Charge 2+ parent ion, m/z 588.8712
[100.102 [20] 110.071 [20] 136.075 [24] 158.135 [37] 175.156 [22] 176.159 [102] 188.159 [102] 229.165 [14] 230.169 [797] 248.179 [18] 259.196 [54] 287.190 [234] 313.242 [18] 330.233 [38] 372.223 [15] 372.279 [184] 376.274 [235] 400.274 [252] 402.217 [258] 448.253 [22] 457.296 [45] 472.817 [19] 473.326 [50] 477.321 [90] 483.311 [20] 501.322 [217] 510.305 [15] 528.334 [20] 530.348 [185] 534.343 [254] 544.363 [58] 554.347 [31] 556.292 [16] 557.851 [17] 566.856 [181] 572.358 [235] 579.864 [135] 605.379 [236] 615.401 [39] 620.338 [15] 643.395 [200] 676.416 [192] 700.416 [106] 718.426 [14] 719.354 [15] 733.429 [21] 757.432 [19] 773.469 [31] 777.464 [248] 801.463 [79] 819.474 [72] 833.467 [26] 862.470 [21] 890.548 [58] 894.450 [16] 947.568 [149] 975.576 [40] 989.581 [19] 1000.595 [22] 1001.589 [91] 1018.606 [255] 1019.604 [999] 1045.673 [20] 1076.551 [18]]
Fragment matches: 376.274 is y1 +K[+229.1629] | 477.321 is y2 +T | 534.343 is y3 +G | 605.379 is y4 +A | 676.416 is y5 +A | 777.464 is y6 +T | 890.548 is y7 +L | 287.190 is b1 +[+229.1629]-G | 400.274 is b2 +L | 501.322 is b3 +T | 572.358 is b4 +A | 643.395 is b5 +A | 700.416 is b6 +G | 801.463 is b7 +T | 483.311 is b3-H2O | 554.347 is b4-H2O | 259.196 is a1 | 372.279 is a2 | 473.326 is a3 | 544.363 is a4 | 615.401 is a5 | 773.469 is a7 | 579.864 is parent-H2O(2+) | 230.169 is intact tag
Matches:
1. [+229.1629]-GLTAAGTK[+229.1629] [99%]
PTMs: a TMT 6/10/11-plex tag on the N-terminus and a TMT 6/10/11-plex tag on K8
Calculated monoisotopic mass: 1175.7280 Da
Intensity explained: 57%
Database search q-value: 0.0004
Residues the ladder does not order: none

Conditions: Sample from Nematostella vectensis. Sample conditions: material: decellularized mesoglea (extracellular matrix). Digestion enzyme: trypsin. Spectra were acquired on Q Exactive.